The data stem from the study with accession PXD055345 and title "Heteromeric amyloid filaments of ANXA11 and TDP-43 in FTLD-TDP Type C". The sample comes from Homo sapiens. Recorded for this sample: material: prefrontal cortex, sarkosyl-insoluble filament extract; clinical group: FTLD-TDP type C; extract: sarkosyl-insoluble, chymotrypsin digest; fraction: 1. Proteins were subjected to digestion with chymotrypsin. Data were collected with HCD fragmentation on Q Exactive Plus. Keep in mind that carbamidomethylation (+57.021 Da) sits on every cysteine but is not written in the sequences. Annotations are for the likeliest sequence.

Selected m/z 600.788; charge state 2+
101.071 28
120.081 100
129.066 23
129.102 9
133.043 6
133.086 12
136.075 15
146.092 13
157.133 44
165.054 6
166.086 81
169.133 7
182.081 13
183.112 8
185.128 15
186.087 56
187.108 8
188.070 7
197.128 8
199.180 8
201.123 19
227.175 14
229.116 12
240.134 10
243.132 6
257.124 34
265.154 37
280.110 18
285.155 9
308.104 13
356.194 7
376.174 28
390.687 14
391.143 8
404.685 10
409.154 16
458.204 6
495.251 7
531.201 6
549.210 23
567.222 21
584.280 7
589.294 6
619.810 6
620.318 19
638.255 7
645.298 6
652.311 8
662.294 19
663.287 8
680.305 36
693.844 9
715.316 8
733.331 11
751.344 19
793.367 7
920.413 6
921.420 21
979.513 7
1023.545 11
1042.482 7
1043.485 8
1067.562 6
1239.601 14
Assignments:
| m/z | ion |
|---|---|
| 166.086 | y1 |
| 265.154 | y2 |
| 308.104 | b2 |
| 409.154 | b3 |
| 567.222 | b5 |
| 680.305 | b6 |
| 751.344 | b7 |
| 391.143 | b3-H2O |
| 549.210 | b5-H2O |
| 662.294 | b6-H2O |
| 733.331 | b7-H2O |
| 133.043 | a1 |
| 280.110 | a2 |
| 652.311 | a6 |
| 257.124 | AGQ internal |
| 285.155 | GQV internal |
| 356.194 | AGQV internal |
| 101.071 | imm(Q) |
| 120.081 | imm(F) |
Possible peptides:
* CFTSALAGQVF (prob. 0.99)
Calculated monoisotopic mass: 1199.5645 Da | Explained intensity: 47% | Bonds covered: 7 of 10 | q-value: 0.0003 | From protein: Hyaluronan and proteoglycan link protein 2 (HAPLN2, Q9GZV7) | Neutral mass: 1199.561 Da